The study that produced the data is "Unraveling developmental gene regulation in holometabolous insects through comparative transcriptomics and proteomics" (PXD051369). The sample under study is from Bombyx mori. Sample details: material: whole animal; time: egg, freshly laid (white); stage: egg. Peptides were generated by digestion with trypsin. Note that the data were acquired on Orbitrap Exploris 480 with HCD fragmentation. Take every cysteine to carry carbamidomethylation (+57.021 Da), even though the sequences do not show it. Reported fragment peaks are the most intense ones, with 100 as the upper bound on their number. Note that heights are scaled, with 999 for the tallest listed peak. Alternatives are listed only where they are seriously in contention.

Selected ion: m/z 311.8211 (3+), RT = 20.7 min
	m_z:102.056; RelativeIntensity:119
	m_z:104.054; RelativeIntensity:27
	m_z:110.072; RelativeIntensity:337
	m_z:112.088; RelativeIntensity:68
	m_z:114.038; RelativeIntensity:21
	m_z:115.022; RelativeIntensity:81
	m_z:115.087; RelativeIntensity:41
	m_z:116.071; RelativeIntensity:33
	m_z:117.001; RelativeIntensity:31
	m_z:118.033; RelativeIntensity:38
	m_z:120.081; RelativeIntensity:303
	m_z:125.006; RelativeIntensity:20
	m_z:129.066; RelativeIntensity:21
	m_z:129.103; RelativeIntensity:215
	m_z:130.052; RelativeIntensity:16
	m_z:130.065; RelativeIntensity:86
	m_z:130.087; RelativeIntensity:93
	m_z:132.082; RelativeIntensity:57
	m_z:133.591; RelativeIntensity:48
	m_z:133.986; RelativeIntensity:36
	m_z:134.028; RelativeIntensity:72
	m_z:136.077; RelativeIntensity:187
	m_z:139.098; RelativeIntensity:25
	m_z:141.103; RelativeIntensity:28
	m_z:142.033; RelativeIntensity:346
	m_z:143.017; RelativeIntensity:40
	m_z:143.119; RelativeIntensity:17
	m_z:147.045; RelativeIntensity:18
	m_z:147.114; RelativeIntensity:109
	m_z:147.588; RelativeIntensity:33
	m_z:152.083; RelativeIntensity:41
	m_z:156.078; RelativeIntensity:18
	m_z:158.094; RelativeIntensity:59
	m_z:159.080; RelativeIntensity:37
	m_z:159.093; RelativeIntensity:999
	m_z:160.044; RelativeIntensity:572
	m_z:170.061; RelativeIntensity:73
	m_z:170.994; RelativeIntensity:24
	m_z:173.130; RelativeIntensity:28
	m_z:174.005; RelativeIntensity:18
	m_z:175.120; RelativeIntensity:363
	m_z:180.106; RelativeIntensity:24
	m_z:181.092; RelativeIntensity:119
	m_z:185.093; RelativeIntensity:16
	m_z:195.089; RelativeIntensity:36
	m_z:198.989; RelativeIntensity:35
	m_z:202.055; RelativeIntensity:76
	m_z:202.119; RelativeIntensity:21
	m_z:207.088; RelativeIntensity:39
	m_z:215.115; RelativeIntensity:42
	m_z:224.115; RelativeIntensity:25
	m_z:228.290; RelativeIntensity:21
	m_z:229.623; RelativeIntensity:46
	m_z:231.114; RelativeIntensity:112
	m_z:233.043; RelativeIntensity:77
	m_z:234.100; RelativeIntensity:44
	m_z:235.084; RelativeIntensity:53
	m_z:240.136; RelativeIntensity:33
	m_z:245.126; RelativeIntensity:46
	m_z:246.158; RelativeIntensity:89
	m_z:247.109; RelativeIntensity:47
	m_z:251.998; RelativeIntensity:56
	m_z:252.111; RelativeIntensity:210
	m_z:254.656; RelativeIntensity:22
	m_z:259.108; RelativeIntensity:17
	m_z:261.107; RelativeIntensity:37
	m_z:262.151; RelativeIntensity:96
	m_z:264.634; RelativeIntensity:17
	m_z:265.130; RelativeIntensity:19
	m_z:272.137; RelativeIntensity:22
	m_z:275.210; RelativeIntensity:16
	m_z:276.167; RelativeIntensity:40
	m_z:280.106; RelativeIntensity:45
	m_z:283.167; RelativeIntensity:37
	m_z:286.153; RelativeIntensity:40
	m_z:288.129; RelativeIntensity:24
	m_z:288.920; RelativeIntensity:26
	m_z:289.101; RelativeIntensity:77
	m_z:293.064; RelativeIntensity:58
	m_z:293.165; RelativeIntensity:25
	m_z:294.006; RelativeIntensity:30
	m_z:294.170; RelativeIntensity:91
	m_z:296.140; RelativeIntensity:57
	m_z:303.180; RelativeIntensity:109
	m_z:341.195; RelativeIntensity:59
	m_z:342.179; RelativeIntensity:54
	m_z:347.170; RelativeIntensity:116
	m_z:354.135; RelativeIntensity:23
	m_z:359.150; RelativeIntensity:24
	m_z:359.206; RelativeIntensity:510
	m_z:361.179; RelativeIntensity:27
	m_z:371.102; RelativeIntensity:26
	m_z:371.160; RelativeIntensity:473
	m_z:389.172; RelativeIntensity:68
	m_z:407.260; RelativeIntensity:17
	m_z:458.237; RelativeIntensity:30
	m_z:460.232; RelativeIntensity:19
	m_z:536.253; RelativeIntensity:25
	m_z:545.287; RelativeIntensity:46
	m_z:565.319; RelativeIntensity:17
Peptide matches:
* HNHWPSR (confidence 98%)
Molecular formula: C41H56N16O10
Calculated monoisotopic mass: 932.4365 Da
Error: +5.3 ppm
Protein: Heat shock protein 20.8 (Hsp20.8A, Q9GN07)
Species: Bombyx mori
Neutral mass: 932.441 Da
Order taken from the database: H1-N2
Annotated peaks: immonium H (110.07) | immonium R-NH3 (112.09) | y1-NH3 (158.09) | immonium W (159.09) | y1 (175.12) | y3(2+) (180.11) | int. PS (185.09) | b3(2+) (195.09) | a2 (224.12) | b2-H2O (234.10) | b2-NH3 (235.08) | y2-NH3 (245.13) | b2 (252.11) | y2 (262.15) | y4-NH3(2+) (264.63) | b4(2+) (288.13) | y3-H2O (341.20) | y3-NH3 (342.18) | y3 (359.21) | a3 (361.18) | b3-H2O (371.16) | b3 (389.17) | y4 (545.29)